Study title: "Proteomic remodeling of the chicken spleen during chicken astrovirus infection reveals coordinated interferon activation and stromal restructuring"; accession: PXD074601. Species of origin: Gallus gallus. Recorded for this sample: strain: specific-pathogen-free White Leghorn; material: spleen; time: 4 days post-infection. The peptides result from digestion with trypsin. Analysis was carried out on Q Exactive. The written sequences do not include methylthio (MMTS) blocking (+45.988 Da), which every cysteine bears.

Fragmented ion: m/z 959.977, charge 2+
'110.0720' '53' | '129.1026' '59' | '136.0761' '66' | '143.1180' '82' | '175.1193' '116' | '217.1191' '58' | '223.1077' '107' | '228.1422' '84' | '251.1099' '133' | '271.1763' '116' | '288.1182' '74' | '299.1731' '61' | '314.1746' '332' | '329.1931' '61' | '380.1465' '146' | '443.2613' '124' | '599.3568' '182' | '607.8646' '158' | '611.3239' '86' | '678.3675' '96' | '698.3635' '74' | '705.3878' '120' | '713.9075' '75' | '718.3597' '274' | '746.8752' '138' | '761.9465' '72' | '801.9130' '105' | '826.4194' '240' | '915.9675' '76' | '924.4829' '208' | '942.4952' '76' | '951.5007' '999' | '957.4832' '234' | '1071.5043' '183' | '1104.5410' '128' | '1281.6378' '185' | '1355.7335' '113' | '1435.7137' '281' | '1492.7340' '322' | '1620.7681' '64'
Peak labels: y1+ = 175.1193; y3+ = 329.1931; y6+ = 611.3239; y7+ = 698.3635; y9+ = 826.4194; y11+ = 1071.5043; y13+ = 1281.6378; y15+ = 1435.7137; y15++ = 718.3597; y16+ = 1492.7340; y16++ = 746.8752; b4+ = 299.1731; a4+ = 271.1763
Proposed sequence: AGGIQGPGPLNMGASGPQGPR (confidence 99%)
PTMs: none
Elemental formula: C80H131N27O26S
Bond coverage: 10 of 20
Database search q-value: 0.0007
Species: Gallus gallus
Peptide ends: one end was not made by the enzyme
Order taken from the database: A1-I4, P7-G8, P9-L10, N11-M12, G13-A14, G16-Q18, G19-P20